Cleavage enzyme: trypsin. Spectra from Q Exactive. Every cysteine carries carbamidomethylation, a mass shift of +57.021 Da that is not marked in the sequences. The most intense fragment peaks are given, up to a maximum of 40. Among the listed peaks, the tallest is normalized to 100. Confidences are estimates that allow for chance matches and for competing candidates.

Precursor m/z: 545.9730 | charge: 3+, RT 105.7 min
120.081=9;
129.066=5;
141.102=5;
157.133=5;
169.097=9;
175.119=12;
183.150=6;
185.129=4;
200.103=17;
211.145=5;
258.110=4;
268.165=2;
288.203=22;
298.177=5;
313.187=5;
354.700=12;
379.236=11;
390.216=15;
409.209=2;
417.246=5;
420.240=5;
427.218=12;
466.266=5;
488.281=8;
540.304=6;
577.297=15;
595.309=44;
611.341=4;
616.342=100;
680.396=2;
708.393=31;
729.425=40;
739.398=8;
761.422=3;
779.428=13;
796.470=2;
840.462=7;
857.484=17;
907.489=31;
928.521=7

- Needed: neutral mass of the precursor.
  Computed: 1634.897 Da. Method: (m/z − 1.00728) × 3.

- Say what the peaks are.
  175.119 is y1 +R; 288.203 is y2 +I; 417.246 is y3 +E; 488.281 is y4 +A; 616.342 is y6 +AG; 729.425 is y7 +I; 857.484 is y8 +Q; 928.521 is y9 +A; 169.097 is b2 +PA; 379.236 is b4 +PL; 466.266 is b5 +S; 595.309 is b6 +E; 708.393 is b7 +I; 779.428 is b8 +A; 907.489 is b9 +Q; 840.462 is y8-NH3; 420.240 is y8-H2O++; 577.297 is b6-H2O; 761.422 is b8-H2O; 141.102 is a2; 680.396 is a7; 540.304 is p-NH3+++; 129.066 is int. AG; 157.133 is int. IA-CO; 183.150 is int. PL-CO; 185.129 is int. IA; 200.103 is int. AQ; 211.145 is int. PL; 258.110 is int. GAE; 298.177 is int. PLS; 313.187 is int. IAQ; 427.218 is int. PLSE; 611.341 is int. PLSEIA

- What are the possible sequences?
  #1 PAPLSEIAQIAGAEIR (99%)

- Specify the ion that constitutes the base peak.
  Assignment for m/z 616.342: y6, i.e. the last 6 residues (AGAEIR), charge 1+.

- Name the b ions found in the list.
  b2, b4, b5, b6, b7, b8 and b9.

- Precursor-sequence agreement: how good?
  Calculation gives m/z 545.9737, hence an error of -1.2 ppm.

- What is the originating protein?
  UDP-3-O-acylglucosamine N-acyltransferase (lpxD, A0ABX6EEN5, Methylocystis rosea), residues 12 to 27.